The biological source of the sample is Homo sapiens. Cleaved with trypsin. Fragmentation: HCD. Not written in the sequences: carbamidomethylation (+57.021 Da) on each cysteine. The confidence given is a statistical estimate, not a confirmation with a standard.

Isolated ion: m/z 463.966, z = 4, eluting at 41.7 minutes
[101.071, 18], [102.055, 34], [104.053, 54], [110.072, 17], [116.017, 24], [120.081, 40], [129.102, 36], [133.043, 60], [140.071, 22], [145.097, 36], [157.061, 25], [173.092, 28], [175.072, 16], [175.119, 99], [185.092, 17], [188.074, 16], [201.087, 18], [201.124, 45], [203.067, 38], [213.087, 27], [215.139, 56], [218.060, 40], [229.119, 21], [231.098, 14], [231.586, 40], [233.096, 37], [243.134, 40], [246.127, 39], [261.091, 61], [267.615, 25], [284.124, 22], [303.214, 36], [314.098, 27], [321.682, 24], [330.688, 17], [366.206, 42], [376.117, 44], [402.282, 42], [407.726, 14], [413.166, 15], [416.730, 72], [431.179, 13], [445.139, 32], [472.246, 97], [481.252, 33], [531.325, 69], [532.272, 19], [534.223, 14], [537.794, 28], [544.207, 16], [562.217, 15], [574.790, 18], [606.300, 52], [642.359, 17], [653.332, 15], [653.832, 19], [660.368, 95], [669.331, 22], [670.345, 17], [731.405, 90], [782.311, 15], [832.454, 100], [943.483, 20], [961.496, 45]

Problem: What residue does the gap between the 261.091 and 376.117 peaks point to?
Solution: A residue mass of 115.027, that of aspartate (D), matches the observed gap of 115.026.

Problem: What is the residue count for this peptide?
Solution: 16 residues in total.

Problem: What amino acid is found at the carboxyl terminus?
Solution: R = arginine.

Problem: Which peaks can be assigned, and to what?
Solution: 175.12 (y1), 303.21 (y2), 402.28 (y3), 531.33 (y4), 660.37 (y5), 330.69 (y5++), 731.41 (y6), 366.21 (y6++), 832.45 (y7), 416.73 (y7++), 961.50 (y8), 481.25 (y8++), 537.79 (y9++), 261.09 (b2), 376.12 (b3), 562.22 (b5), 642.36 (y5-H2O), 321.68 (y5-H2O++), 407.73 (y7-H2O++), 943.48 (y8-H2O), 472.25 (y8-H2O++), 445.14 (b4-H2O), 544.21 (b5-H2O), 233.10 (a2), 534.22 (a5), 145.10 (int TA-CO), 173.09 (int TA), 175.07 (int DS-CO), 201.09 (int AE), 201.12 (int EV-CO), 203.07 (int DS), 213.09 (int ET-H2O), 215.14 (int LE-CO), 218.06 (int GC), 229.12 (int EV), 231.10 (int ET), 243.13 (int LE), 431.18 (int EDSV), 102.06 (immonium E), 104.05 (immonium M), 133.04 (immonium C(cam))

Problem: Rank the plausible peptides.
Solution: MEDSVGCLETAEEVKR (confident)

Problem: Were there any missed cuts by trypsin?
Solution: The count is 1, after K15.

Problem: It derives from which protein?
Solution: Myosin-9 (MYH9, P35579), residues 1373 to 1388.